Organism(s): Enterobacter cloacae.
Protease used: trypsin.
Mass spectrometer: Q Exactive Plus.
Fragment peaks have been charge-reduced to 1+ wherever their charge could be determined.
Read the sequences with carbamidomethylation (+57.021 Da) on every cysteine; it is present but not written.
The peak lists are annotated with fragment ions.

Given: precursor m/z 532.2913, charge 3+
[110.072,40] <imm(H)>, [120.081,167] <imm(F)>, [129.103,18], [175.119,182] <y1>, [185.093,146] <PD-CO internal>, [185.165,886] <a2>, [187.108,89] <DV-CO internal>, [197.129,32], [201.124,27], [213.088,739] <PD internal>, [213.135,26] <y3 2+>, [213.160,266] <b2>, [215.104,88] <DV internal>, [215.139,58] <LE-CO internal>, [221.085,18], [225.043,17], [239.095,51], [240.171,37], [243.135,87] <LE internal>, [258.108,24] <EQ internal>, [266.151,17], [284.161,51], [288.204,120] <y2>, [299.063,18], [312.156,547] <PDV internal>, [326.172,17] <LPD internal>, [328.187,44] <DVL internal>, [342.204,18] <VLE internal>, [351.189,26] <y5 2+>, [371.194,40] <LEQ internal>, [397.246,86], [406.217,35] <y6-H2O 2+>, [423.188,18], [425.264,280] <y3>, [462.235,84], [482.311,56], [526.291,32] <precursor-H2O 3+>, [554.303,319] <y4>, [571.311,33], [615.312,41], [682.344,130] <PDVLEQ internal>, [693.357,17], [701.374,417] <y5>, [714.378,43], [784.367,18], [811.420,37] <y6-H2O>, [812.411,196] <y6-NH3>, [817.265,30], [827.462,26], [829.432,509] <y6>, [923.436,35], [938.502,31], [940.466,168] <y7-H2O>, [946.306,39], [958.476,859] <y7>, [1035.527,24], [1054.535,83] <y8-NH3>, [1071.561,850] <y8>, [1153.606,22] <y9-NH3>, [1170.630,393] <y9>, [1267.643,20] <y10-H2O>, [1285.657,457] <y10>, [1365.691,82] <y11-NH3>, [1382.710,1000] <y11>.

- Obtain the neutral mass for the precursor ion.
  Evaluating 3 × (m/z − 1.00728) gives 1593.852 Da.

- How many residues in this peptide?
  13 residues in total.

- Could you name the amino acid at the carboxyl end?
  The residue is arginine (R).

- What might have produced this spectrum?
  1) VLPDVLEQFEHLR | high

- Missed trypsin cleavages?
  None.

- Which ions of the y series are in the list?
  y1, y2, y3, y4, y5, y6, y7, y8, y9, y10 and y11.